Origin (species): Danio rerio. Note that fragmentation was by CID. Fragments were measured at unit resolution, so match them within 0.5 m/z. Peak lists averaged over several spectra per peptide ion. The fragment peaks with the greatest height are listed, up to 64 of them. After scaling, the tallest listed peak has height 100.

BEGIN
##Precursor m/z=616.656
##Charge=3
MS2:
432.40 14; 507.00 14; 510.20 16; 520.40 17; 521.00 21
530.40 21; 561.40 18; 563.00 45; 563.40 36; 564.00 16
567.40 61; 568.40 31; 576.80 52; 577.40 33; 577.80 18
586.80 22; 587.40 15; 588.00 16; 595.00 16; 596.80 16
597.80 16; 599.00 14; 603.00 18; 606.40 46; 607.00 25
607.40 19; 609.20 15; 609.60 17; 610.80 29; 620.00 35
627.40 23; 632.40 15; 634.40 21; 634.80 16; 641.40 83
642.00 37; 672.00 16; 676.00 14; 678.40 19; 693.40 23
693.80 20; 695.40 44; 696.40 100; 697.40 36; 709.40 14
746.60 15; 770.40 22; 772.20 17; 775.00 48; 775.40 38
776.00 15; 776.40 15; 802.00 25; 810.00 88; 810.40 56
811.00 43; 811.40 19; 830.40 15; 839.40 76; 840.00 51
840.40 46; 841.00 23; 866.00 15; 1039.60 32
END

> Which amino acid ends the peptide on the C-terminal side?
That is lysine (K).

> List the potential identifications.
GLEYNVLHLIEGAEYK, probability 99%

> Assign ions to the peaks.
510.20 y4 | 520.40 b9^2 | 530.40 y9^2 | 567.40 y5 | 576.80 b10^2 | 586.80 y10^2 | 641.40 b11^2 | 678.40 y6-H2O | 693.40 y12^2 | 696.40 y6 | 697.40 y6 iso1 | 775.00 y13^2 | 839.40 y14^2 | 1039.60 b9

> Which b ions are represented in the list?
b9, b10 and b11.

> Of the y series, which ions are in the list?
y4, y5, y6, y9, y10, y12, y13 and y14.